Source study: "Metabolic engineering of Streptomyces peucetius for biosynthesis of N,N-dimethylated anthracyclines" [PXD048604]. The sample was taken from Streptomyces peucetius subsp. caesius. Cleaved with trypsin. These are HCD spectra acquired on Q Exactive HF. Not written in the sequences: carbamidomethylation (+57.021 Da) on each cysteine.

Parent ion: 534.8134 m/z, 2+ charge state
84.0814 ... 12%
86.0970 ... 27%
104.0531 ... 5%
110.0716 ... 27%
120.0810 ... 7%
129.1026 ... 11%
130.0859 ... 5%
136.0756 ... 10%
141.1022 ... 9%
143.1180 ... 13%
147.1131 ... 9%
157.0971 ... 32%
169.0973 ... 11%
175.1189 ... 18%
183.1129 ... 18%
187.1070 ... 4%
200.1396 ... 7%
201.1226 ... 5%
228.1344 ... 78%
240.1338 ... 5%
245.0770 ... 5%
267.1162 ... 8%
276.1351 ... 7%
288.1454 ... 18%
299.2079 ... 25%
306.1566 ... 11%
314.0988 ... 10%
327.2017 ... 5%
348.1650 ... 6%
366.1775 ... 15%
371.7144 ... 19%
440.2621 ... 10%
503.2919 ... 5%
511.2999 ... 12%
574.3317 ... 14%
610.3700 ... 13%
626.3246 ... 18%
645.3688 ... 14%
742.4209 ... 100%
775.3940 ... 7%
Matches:
* VGAVPAAATVGR | confident
Theoretical neutral mass: 1067.6087 Da
Cleavages seen: 7 of 11
Observed mass: 1067.612 Da
Stretches of unproven order: V1-G2, A8-G11
Peak annotations: a2 = 129.10, int(PA-CO) = 141.10, b2 = 157.10, int(PA) = 169.10, y1 = 175.12, int(TV-H2O) = 183.11, a3 = 200.14, int(TV) = 201.12, b3 = 228.13, int(PAA) = 240.13, a4 = 299.21, b4 = 327.20, y8^2 = 371.71, y5 = 503.29, y6 = 574.33, y7 = 645.37, y8 = 742.42